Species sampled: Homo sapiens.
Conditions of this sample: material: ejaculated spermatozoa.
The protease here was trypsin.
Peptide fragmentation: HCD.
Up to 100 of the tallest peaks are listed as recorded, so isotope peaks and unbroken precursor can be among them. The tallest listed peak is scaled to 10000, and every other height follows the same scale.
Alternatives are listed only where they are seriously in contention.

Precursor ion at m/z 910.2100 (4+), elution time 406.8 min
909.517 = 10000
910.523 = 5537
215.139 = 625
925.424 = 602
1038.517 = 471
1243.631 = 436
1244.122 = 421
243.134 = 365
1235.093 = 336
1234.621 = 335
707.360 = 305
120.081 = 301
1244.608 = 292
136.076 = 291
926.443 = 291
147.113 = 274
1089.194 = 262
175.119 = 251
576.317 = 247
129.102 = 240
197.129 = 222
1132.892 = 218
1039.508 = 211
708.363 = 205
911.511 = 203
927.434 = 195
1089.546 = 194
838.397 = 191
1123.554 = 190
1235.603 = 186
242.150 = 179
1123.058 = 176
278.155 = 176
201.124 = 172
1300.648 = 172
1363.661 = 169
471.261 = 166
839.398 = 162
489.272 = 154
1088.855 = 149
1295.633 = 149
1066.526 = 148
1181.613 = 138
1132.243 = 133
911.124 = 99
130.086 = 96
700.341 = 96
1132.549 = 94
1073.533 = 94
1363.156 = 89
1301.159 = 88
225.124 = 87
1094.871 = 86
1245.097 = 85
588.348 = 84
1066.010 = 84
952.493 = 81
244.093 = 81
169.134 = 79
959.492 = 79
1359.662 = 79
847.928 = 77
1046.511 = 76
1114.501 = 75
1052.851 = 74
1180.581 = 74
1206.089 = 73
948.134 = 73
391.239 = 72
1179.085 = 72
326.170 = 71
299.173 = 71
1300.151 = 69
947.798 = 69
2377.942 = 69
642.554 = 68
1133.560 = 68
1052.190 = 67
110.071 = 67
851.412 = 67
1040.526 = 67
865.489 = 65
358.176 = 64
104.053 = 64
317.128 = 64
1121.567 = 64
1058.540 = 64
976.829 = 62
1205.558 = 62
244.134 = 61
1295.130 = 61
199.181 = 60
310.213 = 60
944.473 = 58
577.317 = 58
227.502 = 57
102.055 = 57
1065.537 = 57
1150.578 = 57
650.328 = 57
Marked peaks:
m/z 147.113: y1 +K
m/z 278.155: y2 +M
m/z 391.239: y3 +L
m/z 576.317: y5 +GQ
m/z 707.360: y6 +M
m/z 838.397: y7 +M
m/z 925.424: y8 +S
m/z 1038.517: y9 +L
m/z 1073.533: y20++
m/z 1123.058: y21++ +V
m/z 1180.581: y22++ +D
m/z 1363.156: y25++ +HDL
m/z 1132.243: y31+++
m/z 243.134: b2 +EI
m/z 952.493: b17++
m/z 1243.631: b23++
m/z 1300.151: b24++ +I
m/z 129.102: y1-H2O
m/z 130.086: y1-NH3
m/z 225.124: b2-H2O
m/z 1234.621: b23-H2O++
m/z 1235.093: b23-NH3++
m/z 102.055: a1
m/z 215.139: a2
m/z 201.124: VT internal
m/z 242.150: IQ internal
m/z 244.093: QD internal
m/z 299.173: GQL internal
m/z 317.128: MGQ internal
m/z 104.053: imm(M)
m/z 110.071: imm(H)
m/z 577.317: y5 M+1
m/z 708.363: y6 M+1
m/z 839.398: y7 M+1
m/z 1123.554: y21++ M+1
m/z 1235.603: b23-NH3++ M+1
m/z 1244.122: b23++ M+1
m/z 1300.648: b24++ M+1
m/z 1301.159: b24++ M+2
m/z 1363.661: y25++ M+1
Sequences that fit:
#1 EIIQDVTLHDLDVANARPQGGQDILSMMGQLMK selected as M+1 [90%]
Modified residues: none
Chemical formula: C154H258N44O51S3
Calculated mass: 3635.8110 Da
From protein: RuvB-like 1 (RUVBL1, Q9Y265)
Location: 233-265
Organism: Homo sapiens
Order not fixed by the main ion series: E1-I2, I3-L8, H9-L11, A14-R17, P18-D23, G29-Q30